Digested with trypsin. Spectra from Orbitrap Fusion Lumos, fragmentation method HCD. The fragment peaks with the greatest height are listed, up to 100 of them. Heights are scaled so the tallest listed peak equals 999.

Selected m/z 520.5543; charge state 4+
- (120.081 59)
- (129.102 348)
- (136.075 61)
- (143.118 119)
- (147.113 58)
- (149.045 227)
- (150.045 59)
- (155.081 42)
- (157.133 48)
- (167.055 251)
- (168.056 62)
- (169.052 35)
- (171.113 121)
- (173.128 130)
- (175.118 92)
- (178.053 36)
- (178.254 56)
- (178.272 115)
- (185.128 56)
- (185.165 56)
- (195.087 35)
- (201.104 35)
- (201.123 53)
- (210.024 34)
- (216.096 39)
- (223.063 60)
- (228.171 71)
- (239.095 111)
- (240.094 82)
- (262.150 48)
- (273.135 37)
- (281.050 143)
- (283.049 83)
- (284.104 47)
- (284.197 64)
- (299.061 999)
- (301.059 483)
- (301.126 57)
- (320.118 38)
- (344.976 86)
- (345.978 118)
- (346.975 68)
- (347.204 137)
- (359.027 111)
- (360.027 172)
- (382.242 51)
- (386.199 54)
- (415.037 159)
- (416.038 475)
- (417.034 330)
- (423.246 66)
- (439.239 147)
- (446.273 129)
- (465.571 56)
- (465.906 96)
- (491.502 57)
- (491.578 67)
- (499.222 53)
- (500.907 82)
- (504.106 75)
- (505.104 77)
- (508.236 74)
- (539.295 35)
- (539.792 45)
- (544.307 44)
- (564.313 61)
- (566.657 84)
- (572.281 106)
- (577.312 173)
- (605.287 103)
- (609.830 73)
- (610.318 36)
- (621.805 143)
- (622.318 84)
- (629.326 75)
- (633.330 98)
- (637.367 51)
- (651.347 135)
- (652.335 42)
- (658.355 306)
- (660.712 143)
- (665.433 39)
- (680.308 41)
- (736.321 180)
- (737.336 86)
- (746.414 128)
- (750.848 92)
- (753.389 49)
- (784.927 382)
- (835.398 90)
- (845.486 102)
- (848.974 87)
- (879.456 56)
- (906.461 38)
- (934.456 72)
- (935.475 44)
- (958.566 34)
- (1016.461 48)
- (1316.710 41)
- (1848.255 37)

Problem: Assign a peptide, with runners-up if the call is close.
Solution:
#1 VAIVKPGVPMEIVLNKESR 0.99

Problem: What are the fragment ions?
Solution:
m/z 143.118: a2
m/z 171.113: b2
m/z 175.118: y1
m/z 262.150: y2
m/z 284.197: b3
m/z 423.246: y7^2
m/z 439.239: y11^3
m/z 544.307: y9^2
m/z 609.830: y10^2
m/z 633.330: y5
m/z 658.355: y11^2
m/z 660.712: y18^3
m/z 665.433: b7
m/z 746.414: y6
m/z 784.927: y14^2
m/z 845.486: y7
m/z 848.974: y15^2
m/z 958.566: y8
Likely interfering peptide: DRFWMVVKEDGHMVTAR [z=4] - y3 347.204, y4 446.273, y5 577.312, b5 736.321, b7 934.456